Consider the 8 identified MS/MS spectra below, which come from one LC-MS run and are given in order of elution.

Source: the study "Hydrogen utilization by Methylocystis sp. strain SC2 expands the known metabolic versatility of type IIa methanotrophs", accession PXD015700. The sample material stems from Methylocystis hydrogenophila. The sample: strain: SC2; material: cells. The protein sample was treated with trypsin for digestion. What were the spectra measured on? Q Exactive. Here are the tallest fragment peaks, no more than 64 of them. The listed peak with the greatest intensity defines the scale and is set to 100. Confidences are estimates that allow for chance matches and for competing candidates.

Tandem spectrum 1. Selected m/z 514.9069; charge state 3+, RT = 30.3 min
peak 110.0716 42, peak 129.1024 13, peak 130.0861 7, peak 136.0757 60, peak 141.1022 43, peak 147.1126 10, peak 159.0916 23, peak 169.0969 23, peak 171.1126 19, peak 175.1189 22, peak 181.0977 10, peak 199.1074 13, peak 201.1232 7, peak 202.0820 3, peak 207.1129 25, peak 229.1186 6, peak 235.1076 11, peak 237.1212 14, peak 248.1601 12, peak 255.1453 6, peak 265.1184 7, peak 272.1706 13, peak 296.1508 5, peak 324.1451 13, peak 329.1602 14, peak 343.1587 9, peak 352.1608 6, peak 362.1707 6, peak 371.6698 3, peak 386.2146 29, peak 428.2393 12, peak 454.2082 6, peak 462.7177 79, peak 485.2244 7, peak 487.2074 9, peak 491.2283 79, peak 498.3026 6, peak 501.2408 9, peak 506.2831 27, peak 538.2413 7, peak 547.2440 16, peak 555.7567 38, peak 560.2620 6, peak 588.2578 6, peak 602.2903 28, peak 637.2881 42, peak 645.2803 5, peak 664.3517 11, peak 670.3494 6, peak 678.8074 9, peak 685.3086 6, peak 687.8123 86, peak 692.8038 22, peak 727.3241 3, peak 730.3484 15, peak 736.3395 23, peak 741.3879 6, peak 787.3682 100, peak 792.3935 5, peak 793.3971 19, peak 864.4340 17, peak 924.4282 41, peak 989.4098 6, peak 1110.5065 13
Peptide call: APTYWHGQTDNPR
Confidence in the match: 0.99
Other candidates: n/a
PTMs: none
Molecular formula: C68H95N21O21
Bond coverage: 12 of 12
Neutral mass: 1541.699 Da
Residues whose order the peaks leave open: none
Peaks accounted for: 110.0716 = imm(H), 136.0757 = imm(Y), 141.1022 = a2, 159.0916 = imm(W), 169.0969 = b2, 171.1126 = int. PT-CO, 175.1189 = y1, 181.0977 = int. PT-H2O, 199.1074 = int. PT, 237.1212 = int. TY-CO, 255.1453 = y2-NH3, 265.1184 = int. TY, 272.1706 = y2, 296.1508 = int. WH-CO, 324.1451 = int. WH, 362.1707 = int. PTY, 386.2146 = y3, 454.2082 = y8-NH3++, 462.7177 = y8++, 487.2074 = int. YWH, 491.2283 = y12+++, 501.2408 = y4, 547.2440 = y9-NH3++, 555.7567 = y9++, 588.2578 = int. TYWH, 602.2903 = y5, 637.2881 = y10++, 678.8074 = y11-H2O++, 685.3086 = int. PTYWH, 687.8123 = y11++, 730.3484 = y6, 736.3395 = y12++, 787.3682 = y7, 924.4282 = y8, 1110.5065 = y9

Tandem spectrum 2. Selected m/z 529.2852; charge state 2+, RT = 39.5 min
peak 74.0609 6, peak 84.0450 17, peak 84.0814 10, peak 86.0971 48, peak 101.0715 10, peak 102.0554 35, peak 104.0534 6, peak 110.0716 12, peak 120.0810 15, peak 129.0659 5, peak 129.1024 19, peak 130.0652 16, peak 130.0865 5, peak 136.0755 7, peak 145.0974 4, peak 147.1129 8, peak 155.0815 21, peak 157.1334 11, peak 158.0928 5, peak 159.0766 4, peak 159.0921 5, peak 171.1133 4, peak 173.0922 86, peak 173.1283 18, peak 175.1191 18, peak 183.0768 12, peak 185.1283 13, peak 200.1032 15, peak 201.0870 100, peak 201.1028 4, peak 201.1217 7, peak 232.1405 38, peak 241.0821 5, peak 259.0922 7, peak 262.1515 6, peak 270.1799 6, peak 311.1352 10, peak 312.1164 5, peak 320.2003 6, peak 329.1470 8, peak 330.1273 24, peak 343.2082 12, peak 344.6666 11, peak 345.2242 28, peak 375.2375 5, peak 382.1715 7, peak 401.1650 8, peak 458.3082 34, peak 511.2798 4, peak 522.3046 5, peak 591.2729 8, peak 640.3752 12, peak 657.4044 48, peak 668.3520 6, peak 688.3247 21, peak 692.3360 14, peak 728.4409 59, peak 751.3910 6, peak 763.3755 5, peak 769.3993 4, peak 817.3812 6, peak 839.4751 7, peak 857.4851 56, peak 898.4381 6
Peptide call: AEEAQALIGR
Confidence in the match: 0.99
Other candidates: n/a
PTMs: none
Molecular formula: C44H76N14O16
Bond coverage: 7 of 9
Neutral mass: 1056.556 Da
Residues whose order the peaks leave open: A1-E2, Q5-A6
Peaks accounted for: 84.0450 = imm(E-H2O), 86.0971 = imm(L/I), 101.0715 = imm(Q), 102.0554 = imm(E), 157.1334 = int. AL-CO, 158.0928 = y1-NH3, 171.1133 = int. IG, 173.0922 = a2, 175.1191 = y1, 183.0768 = b2-H2O, 185.1283 = int. AL, 200.1032 = int. AQ, 201.0870 = b2, 232.1405 = y2, 241.0821 = int. EE-H2O, 259.0922 = int. EE, 311.1352 = int. EAQ-H2O, 312.1164 = b3-H2O, 329.1470 = int. EAQ, 330.1273 = b3, 345.2242 = y3, 401.1650 = b4, 458.3082 = y4, 640.3752 = y6-NH3, 657.4044 = y6, 728.4409 = y7, 839.4751 = y8-H2O, 857.4851 = y8

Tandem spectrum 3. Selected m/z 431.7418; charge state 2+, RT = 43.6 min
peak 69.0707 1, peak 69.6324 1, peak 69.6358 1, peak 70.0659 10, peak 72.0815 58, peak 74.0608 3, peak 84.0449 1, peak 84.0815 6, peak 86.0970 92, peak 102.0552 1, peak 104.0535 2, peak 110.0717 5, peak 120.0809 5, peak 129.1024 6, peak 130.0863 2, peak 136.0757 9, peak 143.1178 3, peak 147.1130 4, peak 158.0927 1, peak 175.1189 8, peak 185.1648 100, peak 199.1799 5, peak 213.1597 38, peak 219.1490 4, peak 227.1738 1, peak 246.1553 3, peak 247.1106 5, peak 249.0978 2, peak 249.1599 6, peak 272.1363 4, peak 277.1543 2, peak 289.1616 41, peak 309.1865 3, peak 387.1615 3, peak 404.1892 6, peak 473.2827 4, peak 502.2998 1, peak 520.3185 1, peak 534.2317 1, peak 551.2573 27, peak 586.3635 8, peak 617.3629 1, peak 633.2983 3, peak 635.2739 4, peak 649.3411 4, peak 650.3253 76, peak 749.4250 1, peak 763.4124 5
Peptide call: VIVFDNR
Confidence in the match: 0.99
Other candidates: n/a
PTMs: none
Molecular formula: C39H63N11O11
Bond coverage: 6 of 6
Neutral mass: 861.469 Da
Residues whose order the peaks leave open: none
Peaks accounted for: 72.0815 = imm(V), 86.0970 = imm(L/I), 120.0809 = imm(F), 158.0927 = y1-NH3, 175.1189 = y1, 185.1648 = a2, 213.1597 = b2, 272.1363 = y2-NH3, 289.1616 = y2, 387.1615 = y3-NH3, 404.1892 = y3, 534.2317 = y4-NH3, 551.2573 = y4, 633.2983 = y5-NH3, 650.3253 = y5, 763.4124 = y6

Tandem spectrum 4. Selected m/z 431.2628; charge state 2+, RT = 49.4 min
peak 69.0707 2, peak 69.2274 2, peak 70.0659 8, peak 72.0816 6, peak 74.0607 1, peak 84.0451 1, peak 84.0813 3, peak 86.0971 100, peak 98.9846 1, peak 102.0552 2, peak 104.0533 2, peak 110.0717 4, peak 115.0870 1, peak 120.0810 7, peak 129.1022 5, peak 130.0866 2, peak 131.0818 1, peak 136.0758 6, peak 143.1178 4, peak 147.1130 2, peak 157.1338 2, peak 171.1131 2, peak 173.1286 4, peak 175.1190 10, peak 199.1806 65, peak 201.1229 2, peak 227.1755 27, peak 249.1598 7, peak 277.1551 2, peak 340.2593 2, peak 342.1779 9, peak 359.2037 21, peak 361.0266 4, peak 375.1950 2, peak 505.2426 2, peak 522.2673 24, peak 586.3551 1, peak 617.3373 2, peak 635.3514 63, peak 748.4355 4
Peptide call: LIIYPSR
Confidence in the match: 0.98
Other candidates: n/a
PTMs: none
Molecular formula: C41H68N10O10
Bond coverage: 5 of 6
Neutral mass: 860.511 Da
Residues whose order the peaks leave open: P5-S6
Peaks accounted for: 70.0659 = imm(P), 86.0971 = imm(L/I), 136.0758 = imm(Y), 175.1190 = y1, 199.1806 = a2, 227.1755 = b2, 249.1598 = int. IY-CO, 277.1551 = int. IY, 340.2593 = b3, 342.1779 = y3-NH3, 359.2037 = y3, 505.2426 = y4-NH3, 522.2673 = y4, 617.3373 = y5-H2O, 635.3514 = y5, 748.4355 = y6

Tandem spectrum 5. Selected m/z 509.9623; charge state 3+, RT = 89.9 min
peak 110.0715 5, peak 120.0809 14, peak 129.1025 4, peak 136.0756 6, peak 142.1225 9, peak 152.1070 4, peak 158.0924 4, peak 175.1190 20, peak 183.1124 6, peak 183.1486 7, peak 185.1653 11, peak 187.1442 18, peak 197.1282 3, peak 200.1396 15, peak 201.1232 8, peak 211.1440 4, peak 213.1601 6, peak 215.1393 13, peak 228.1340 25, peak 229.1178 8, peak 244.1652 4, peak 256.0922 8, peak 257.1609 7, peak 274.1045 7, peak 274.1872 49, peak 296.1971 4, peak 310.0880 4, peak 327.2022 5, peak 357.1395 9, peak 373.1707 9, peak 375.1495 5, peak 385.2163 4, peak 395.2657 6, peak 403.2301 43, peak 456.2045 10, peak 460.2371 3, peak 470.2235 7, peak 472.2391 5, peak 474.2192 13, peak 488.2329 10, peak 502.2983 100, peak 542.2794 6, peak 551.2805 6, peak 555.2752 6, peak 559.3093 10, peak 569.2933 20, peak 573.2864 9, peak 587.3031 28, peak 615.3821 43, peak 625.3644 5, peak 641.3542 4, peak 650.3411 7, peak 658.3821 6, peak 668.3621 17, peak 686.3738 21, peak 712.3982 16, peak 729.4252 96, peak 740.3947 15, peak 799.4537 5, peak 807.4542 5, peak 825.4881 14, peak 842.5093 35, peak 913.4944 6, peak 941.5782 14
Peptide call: LTGSEVVINIVEVR
Confidence in the match: 0.99
Other candidates: n/a
PTMs: none
Molecular formula: C67H118N18O22
Bond coverage: 10 of 13
Neutral mass: 1526.865 Da
Residues whose order the peaks leave open: L1-T2, G3-E5
Peaks accounted for: 158.0924 = y1-NH3, 175.1190 = y1, 185.1653 = int. VI-CO, 187.1442 = a2, 197.1282 = b2-H2O, 200.1396 = int. IN-CO, 201.1232 = int. EV-CO, 213.1601 = int. VI, 215.1393 = b2, 228.1340 = int. IN, 229.1178 = int. EV, 244.1652 = a3, 256.0922 = int. GSE-H2O, 257.1609 = y2-NH3, 274.1045 = int. GSE, 274.1872 = y2, 327.2022 = int. VIN, 373.1707 = int. GSEV, 375.1495 = int. TGSE, 385.2163 = y3-H2O, 403.2301 = y3, 460.2371 = a5, 470.2235 = b5-H2O, 488.2329 = b5, 502.2983 = y4, 559.3093 = a6, 569.2933 = b6-H2O, 587.3031 = b6, 615.3821 = y5, 668.3621 = b7-H2O, 686.3738 = b7, 712.3982 = y6-NH3, 729.4252 = y6, 799.4537 = b8, 825.4881 = y7-NH3, 842.5093 = y7, 913.4944 = b9, 941.5782 = y8

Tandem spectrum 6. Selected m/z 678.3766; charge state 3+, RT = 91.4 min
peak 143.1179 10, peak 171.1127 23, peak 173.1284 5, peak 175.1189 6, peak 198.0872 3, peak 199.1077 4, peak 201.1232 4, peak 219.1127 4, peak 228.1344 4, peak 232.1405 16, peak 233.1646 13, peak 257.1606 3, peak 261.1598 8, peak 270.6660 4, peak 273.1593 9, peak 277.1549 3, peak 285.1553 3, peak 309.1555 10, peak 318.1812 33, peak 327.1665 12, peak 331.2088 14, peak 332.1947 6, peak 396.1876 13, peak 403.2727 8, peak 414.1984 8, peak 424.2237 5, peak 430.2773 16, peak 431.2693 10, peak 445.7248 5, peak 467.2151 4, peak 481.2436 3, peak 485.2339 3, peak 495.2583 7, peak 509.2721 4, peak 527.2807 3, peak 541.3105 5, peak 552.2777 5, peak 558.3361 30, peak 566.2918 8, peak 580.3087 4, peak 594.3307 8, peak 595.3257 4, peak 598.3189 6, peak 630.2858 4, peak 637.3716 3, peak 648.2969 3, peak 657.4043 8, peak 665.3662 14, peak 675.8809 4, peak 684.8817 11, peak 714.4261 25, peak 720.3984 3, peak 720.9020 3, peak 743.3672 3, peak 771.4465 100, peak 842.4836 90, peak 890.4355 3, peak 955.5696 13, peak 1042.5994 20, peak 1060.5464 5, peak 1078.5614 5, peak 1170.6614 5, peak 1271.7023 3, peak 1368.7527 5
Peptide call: VAFIYAPTQSLAGGVQVVGR
Confidence in the match: 0.99
Other candidates: n/a
PTMs: none
Molecular formula: C93H149N25O26
Bond coverage: 18 of 19
Neutral mass: 2032.108 Da
Residues whose order the peaks leave open: V1-A2
Peaks accounted for: 143.1179 = a2, 171.1127 = b2, 173.1284 = int. SL-CO, 175.1189 = y1, 199.1077 = int. PT, 201.1232 = int. SL, 219.1127 = int. AF, 228.1344 = int. VQ, 232.1405 = y2, 233.1646 = int. FI-CO, 261.1598 = int. FI, 277.1549 = int. IY, 285.1553 = int. GVQ, 309.1555 = int. PTQ-H2O, 318.1812 = b3, 327.1665 = int. PTQ, 331.2088 = y3, 332.1947 = int. AFI, 403.2727 = a4, 414.1984 = int. PTQS, 424.2237 = int. FIY, 430.2773 = y4, 431.2693 = b4, 495.2583 = int. AFIY, 527.2807 = int. PTQSL, 541.3105 = y5-NH3, 558.3361 = y5, 594.3307 = b5, 598.3189 = int. PTQSLA, 637.3716 = a6, 657.4043 = y6, 665.3662 = b6, 675.8809 = y14-H2O++, 684.8817 = y14++, 714.4261 = y7, 720.3984 = y15++, 720.9020 = y15++ 13C, 771.4465 = y8, 842.4836 = y9, 955.5696 = y10, 1042.5994 = y11, 1060.5464 = b10-H2O, 1078.5614 = b10, 1170.6614 = y12, 1271.7023 = y13, 1368.7527 = y14

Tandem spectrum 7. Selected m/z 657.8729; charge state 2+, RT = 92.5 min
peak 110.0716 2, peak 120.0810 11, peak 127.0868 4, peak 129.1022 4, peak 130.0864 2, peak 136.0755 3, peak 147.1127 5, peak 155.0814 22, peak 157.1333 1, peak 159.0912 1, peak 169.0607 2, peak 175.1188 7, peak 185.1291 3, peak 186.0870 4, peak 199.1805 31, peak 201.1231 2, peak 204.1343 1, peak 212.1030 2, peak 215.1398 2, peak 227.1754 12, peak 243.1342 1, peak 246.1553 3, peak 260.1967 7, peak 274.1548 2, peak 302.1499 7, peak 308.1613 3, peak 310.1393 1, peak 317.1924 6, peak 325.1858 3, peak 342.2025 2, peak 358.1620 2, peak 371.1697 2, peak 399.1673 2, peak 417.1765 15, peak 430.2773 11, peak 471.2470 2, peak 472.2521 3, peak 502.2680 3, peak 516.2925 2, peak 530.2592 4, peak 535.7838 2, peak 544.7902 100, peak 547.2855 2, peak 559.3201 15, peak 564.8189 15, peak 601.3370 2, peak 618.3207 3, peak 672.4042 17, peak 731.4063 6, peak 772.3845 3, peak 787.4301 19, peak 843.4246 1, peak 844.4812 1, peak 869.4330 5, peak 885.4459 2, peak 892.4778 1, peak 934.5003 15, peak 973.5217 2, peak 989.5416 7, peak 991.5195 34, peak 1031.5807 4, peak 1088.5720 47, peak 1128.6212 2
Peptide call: ILPGFDLEIAAR
Confidence in the match: 0.99
Other candidates: n/a
PTMs: none
Molecular formula: C61H99N15O17
Bond coverage: 11 of 11
Neutral mass: 1313.731 Da
Residues whose order the peaks leave open: none
Peaks accounted for: 120.0810 = imm(F), 127.0868 = int. PG-CO, 155.0814 = int. PG, 157.1333 = int. IA-CO, 175.1188 = y1, 185.1291 = int. IA, 199.1805 = a2, 215.1398 = int. LE-CO, 227.1754 = b2, 243.1342 = int. LE, 246.1553 = y2, 302.1499 = int. PGF, 317.1924 = y3, 358.1620 = int. DLE, 417.1765 = int. PGFD, 430.2773 = y4, 471.2470 = int. DLEI, 530.2592 = int. PGFDL, 535.7838 = y10-H2O++, 544.7902 = y10++, 559.3201 = y5, 601.3370 = y11++, 672.4042 = y6, 787.4301 = y7, 934.5003 = y8, 991.5195 = y9, 1088.5720 = y10

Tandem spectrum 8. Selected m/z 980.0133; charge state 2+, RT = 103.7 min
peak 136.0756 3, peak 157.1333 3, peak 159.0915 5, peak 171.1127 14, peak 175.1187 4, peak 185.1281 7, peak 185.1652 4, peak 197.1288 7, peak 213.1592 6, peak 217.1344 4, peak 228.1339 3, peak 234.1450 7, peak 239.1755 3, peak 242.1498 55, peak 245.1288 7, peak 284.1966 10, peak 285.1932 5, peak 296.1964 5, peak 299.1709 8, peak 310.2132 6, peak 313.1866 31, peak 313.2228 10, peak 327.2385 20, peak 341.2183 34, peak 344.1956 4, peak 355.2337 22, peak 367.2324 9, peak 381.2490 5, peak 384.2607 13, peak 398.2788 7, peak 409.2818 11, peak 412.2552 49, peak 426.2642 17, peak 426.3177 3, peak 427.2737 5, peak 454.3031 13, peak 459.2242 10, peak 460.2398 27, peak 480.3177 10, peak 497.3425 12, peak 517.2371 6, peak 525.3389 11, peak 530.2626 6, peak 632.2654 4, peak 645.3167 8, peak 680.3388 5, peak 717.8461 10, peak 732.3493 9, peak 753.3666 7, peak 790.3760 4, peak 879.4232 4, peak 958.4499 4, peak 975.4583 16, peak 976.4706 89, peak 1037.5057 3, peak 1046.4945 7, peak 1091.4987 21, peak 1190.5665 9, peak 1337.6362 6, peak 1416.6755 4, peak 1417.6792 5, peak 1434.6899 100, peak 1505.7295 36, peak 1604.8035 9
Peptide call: IGALVAPFVDPFSGQPESK
Confidence in the match: 0.99
Other candidates: n/a
PTMs: none
Molecular formula: C91H139N21O27
Bond coverage: 14 of 18
Neutral mass: 1958.012 Da
Residues whose order the peaks leave open: I1-G2, G14-Q15, P16-E17, S18-K19
Peaks accounted for: 157.1333 = int. AL-CO, 171.1127 = b2, 185.1281 = int. AL, 185.1652 = int. LV-CO, 213.1592 = int. LV, 217.1344 = int. PF-CO, 234.1450 = y2, 242.1498 = b3, 245.1288 = int. PF, 284.1966 = int. ALV, 327.2385 = a4, 341.2183 = int. GALV, 344.1956 = int. PFV, 355.2337 = b4, 381.2490 = int. LVAP, 454.3031 = b5, 459.2242 = int. PFVD, 460.2398 = y4, 497.3425 = a6, 517.2371 = int. PFSGQ, 525.3389 = b6, 645.3167 = y6, 717.8461 = y13++, 732.3493 = y7, 753.3666 = y14++, 879.4232 = y8, 976.4706 = y9, 1091.4987 = y10, 1190.5665 = y11, 1337.6362 = y12, 1416.6755 = y13-H2O, 1417.6792 = y13-H2O 13C, 1434.6899 = y13, 1505.7295 = y14, 1604.8035 = y15